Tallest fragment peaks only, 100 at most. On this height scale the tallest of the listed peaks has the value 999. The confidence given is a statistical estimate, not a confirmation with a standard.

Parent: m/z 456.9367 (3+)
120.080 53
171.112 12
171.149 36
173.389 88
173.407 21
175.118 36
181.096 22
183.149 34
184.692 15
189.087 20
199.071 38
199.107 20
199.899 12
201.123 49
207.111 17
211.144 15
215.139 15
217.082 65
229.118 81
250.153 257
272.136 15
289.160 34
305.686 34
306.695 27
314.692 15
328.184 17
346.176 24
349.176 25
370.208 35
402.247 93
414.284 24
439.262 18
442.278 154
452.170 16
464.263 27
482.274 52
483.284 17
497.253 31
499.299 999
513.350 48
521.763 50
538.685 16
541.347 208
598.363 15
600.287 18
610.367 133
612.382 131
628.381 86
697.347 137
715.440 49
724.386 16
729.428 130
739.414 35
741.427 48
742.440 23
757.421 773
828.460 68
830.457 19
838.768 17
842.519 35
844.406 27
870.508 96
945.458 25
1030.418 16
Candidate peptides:
  RLTAVSELPLNR: 0.99
Modifications: none | Molecular formula: C59H105N19O18 | Calculated mass: 1367.7885 Da | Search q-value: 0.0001 | From protein: Protoporphyrinogen oxidase (FEAC_01850, A0A0D8FY47) | Position in protein: 69-80
Marked peaks:
m/z 499.30: y4+
m/z 757.42: b7+
m/z 250.15: y4++
m/z 541.35: b5+
m/z 442.28: b4+
m/z 610.37: b6-H2O+
m/z 612.38: y5+
m/z 729.43: a7+
m/z 870.51: b8+
m/z 402.25: y3+
m/z 628.38: b6+
m/z 828.46: y7+
m/z 217.08: internal SE
m/z 482.27: y4-NH3+
m/z 513.35: a5+
m/z 741.43: y6+
m/z 199.07: internal SE-H2O
m/z 175.12: y1+
m/z 370.21: b7-H2O++
m/z 739.41: b7-H2O+
m/z 289.16: y2+
m/z 305.69: b6-H2O++
m/z 183.15: internal LP-CO
m/z 464.26: y8++
m/z 306.70: y5++
m/z 414.28: a4+
m/z 189.09: internal SE-CO
m/z 314.69: b6++
m/z 272.14: y2-NH3+
m/z 215.14: internal LT
m/z 211.14: internal LP
m/z 171.11: internal AV

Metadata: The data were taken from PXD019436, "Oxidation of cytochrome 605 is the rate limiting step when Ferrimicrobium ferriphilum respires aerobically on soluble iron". The sample was obtained from Ferrimicrobium acidiphilum DSM 19497. Experimental condition: run type: fraction series; strain: DSM 19497; material: cells; fraction: basic reverse phase fraction 10. The sample was digested using trypsin. MS instrument: Orbitrap Fusion | fragmentation: HCD.